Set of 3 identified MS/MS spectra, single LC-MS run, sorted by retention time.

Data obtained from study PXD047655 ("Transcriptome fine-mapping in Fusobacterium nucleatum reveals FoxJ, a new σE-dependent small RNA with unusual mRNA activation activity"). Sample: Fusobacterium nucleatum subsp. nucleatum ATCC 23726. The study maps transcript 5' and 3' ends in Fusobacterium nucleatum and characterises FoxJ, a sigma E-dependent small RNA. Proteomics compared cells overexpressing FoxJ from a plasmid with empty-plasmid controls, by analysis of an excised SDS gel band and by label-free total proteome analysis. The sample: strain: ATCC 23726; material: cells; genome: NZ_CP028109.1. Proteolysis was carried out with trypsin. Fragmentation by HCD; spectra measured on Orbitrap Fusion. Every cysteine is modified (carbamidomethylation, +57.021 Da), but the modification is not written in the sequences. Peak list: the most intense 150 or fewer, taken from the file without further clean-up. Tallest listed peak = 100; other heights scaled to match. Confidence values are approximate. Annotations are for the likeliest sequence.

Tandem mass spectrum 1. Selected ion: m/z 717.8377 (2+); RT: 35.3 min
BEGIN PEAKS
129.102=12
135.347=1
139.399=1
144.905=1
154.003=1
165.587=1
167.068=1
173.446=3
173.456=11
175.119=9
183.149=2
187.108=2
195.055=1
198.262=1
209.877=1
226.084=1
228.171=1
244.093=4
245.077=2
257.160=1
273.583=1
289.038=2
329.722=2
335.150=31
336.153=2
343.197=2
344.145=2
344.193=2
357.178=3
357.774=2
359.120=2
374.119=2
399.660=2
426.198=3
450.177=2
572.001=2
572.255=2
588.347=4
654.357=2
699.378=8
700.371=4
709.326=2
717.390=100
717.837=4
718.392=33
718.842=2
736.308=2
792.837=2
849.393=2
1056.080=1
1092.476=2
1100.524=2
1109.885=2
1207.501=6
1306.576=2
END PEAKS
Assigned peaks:
y1	175.119
int(EN-18)	226.084
b2	228.171
int(EN)	244.093
int(DE)	245.077
y2	335.150
y2 M+1	336.153
b3	343.197
int(VDE)	344.145
int(ENL)	357.178
int(DEN)	359.120
y3	450.177
b6	699.378
prec-17^2+	709.326
prec^2+	717.837
y6	736.308
y7	849.393
y9	1092.476
b10	1100.524
y10	1207.501
y11	1306.576
Matches:
- KVDENLNATN[Deamidated]CR	0.99
Matched intensity: 30%; Protein: CRISPR-associated regulatory protein, DevR family (cst2, D5RD29); Neutral mass: 1433.661 Da

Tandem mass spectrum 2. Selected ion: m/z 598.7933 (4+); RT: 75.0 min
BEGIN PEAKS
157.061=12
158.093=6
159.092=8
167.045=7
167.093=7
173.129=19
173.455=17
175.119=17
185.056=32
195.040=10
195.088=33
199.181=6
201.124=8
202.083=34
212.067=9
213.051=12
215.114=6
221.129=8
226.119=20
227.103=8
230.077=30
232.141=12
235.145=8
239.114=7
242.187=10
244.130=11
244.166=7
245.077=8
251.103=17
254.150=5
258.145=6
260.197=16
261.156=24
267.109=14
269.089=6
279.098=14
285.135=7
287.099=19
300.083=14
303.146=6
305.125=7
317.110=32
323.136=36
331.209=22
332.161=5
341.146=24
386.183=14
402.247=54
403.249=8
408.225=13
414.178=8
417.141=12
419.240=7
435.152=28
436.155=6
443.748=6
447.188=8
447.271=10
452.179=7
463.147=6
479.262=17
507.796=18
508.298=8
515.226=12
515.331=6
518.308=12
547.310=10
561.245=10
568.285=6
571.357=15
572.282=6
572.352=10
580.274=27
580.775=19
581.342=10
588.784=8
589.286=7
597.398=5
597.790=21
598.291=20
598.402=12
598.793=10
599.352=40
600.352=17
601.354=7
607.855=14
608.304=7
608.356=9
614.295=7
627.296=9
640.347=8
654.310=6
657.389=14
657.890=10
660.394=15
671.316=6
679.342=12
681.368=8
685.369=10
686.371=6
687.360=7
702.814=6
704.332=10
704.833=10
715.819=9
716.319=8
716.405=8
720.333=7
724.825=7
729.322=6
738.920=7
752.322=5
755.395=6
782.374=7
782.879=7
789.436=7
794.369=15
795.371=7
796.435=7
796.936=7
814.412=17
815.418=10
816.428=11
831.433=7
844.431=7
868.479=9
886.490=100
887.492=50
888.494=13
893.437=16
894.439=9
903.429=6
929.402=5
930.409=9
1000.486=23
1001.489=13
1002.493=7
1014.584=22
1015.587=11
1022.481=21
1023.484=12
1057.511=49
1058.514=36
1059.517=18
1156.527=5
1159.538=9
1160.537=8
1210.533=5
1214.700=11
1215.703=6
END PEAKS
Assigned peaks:
y1-17	158.093
y1	175.119
y2-17	215.114
y2	232.141
b2-17	303.146
y3	331.209
y4	402.247
y4 M+1	403.249
b3	419.240
y5	515.331
y6	572.352
prec^4+	598.793
b6	687.360
b12-18^2+	715.819
b12-18^2+ M+1	716.319
y8	716.405
b12^2+	724.825
y9-17	814.412
y9-17 M+1	815.418
y9	831.433
b8	903.429
b17-18^2+	930.409
b19-18^2+	1022.481
b10	1210.533
Matches:
- YRVPNGSEFCHTLN[Deamidated]GSGLAVGR	0.98
Matched intensity: 14%; Protein: Serine--tRNA ligase (serS, Q8RH11); Neutral mass: 2391.144 Da

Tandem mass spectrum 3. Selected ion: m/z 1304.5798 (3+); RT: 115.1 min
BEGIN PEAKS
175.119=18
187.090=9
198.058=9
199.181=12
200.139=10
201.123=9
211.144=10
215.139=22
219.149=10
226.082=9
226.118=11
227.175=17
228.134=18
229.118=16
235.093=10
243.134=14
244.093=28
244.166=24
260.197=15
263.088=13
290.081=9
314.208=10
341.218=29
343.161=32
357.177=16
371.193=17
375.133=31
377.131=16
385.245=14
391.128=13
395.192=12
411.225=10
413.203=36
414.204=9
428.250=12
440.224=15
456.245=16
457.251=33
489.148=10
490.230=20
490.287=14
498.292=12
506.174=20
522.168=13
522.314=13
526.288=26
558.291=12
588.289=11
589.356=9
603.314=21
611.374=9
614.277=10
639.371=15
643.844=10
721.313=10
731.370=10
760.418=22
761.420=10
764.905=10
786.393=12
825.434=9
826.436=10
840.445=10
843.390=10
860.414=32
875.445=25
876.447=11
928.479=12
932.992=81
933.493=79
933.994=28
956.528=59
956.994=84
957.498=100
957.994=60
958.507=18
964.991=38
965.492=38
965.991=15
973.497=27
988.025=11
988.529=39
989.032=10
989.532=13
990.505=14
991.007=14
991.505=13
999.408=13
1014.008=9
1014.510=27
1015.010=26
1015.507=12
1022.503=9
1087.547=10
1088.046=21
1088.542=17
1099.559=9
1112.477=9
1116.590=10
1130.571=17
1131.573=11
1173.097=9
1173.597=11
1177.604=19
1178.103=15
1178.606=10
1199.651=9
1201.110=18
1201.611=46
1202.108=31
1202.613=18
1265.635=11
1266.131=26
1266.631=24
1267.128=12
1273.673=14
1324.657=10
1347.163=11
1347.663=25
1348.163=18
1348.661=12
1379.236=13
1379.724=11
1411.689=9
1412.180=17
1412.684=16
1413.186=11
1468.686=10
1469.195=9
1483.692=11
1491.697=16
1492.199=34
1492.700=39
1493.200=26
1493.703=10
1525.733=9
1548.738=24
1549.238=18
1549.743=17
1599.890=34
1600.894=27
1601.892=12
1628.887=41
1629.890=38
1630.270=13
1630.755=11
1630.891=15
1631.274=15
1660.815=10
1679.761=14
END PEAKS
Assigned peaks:
y1	175.119
int(EGG-18)	226.082
int(GGL)	228.134
a2	235.093
int(EGG)	244.093
b2	263.088
int(EGGL)	357.177
int(QLE)	371.193
int(MNE)	375.133
b3	377.131
int(NEM[Oxidation])	391.128
y4-17	440.224
y4	457.251
b4-17	489.148
b4	506.174
int(MNEM[Oxidation])	522.168
y5	588.289
y11^2+	643.844
y13^2+	764.905
y17^2+	928.479
y18^2+	956.994
y18^2+ M+1	957.498
y18^2+ M+2	957.994
y19^2+	1014.510
y19^2+ M+1	1015.010
y19^2+ M+2	1015.507
y20^2+	1088.046
y20^2+ M+1	1088.542
y10	1130.571
y10 M+1	1131.573
y23^2+	1201.611
y23^2+ M+1	1202.108
y23^2+ M+2	1202.613
y24^2+	1266.131
y24^2+ M+1	1266.631
y24^2+ M+2	1267.128
y25^2+	1347.663
y25^2+ M+1	1348.163
y25^2+ M+2	1348.661
y27-17^2+	1483.692
y27^2+	1492.199
y27^2+ M+1	1492.700
y27^2+ M+2	1493.200
y27^2+ M+3	1493.703
y28^2+	1548.738
y28^2+ M+1	1549.238
y28^2+ M+2	1549.743
y29^2+	1630.270
Matches:
- MMNEM[Oxidation]YLCEYEGGLFN[Deamidated]GGAAQLERPNAFLMPQGR	0.98
Matched intensity: 39%; Protein: Beta-eliminating lyase (tnaA, D5RF17); Neutral mass: 3910.718 Da